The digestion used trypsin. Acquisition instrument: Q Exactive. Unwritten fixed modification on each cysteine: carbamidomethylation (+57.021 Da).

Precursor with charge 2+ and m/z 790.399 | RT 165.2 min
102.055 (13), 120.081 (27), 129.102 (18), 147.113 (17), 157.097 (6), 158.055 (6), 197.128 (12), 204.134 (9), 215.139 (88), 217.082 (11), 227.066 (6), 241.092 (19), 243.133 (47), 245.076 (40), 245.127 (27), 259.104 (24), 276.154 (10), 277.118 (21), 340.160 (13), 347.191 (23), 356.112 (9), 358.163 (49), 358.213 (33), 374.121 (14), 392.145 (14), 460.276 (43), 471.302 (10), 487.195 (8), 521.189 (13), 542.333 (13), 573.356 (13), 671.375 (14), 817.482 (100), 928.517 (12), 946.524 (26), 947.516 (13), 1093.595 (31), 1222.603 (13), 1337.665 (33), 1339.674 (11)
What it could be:
1. LEDEFEPFILAEK	confident
Modifications: none
Molecular formula: C74H110N14O24
Bonds covered: 10 of 12
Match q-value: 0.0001
Peaks accounted for: {"immonium E": 102.055, "immonium F": 120.081, "y1-H2O": 129.102, "y1": 147.113, "a2": 215.139, "ED-CO internal": 217.082, "ED-H2O internal": 227.066, "b2": 243.133, "ED internal": 245.076, "PF internal": 245.127, "y2": 276.154, "EF internal": 277.118, "y3": 347.191, "b3": 358.163, "PFI internal": 358.213, "EDE internal": 374.121, "DEF internal": 392.145, "y4": 460.276, "EDEF internal": 521.189, "PFILA internal": 542.333, "y5": 573.356, "PFILAE internal": 671.375, "y7": 817.482, "y8-H2O": 928.517, "y8": 946.524, "y9": 1093.595, "y11": 1337.665}